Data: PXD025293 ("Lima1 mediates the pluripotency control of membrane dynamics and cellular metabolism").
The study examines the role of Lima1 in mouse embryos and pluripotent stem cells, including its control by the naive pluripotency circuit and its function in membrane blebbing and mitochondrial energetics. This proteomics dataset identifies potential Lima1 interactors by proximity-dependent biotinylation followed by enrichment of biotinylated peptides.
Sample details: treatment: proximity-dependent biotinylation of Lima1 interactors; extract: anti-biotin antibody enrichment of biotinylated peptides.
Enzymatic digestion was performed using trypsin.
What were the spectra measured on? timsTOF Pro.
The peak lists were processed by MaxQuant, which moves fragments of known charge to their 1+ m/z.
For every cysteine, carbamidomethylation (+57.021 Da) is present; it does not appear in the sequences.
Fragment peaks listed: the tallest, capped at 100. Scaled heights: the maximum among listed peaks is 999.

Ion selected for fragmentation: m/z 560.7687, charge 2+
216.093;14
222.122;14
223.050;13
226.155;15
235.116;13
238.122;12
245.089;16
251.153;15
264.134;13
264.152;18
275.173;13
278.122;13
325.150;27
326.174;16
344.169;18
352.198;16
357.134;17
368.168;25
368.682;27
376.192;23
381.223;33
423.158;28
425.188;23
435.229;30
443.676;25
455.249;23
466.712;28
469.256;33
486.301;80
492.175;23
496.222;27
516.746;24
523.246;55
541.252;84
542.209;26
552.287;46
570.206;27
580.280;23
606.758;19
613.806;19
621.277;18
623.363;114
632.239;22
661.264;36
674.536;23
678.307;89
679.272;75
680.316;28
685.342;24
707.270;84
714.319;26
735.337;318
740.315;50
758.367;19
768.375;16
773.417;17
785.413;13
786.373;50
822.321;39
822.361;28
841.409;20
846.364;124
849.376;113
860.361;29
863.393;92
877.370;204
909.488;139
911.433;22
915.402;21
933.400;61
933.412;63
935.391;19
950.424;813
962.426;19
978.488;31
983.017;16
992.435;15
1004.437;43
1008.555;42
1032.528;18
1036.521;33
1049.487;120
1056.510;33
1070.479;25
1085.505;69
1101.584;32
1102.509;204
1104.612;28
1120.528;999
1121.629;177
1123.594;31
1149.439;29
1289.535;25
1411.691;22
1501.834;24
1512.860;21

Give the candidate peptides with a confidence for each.
AVSQGHCHPK [0.99]

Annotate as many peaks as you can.
226.155 y2-H2O, 368.168 y6++, 381.223 y3, 466.712 y8-H2O++, 492.175 internal-GHCH, 516.746 y9-NH3++, 523.246 y4-H2O, 541.252 y4, 552.287 a6, 580.280 b6, 678.307 y5, 735.337 y6, 740.315 b7, 846.364 y7-NH3, 849.376 a8, 860.361 b8-NH3, 863.393 y7, 877.370 b8, 933.400 y8-NH3, 950.424 y8, 1049.487 y9, 1120.528 p

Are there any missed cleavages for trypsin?
No missed cleavages.

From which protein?
Ornithine aminotransferase, mitochondrial (Oat, P29758), residues 87 to 96.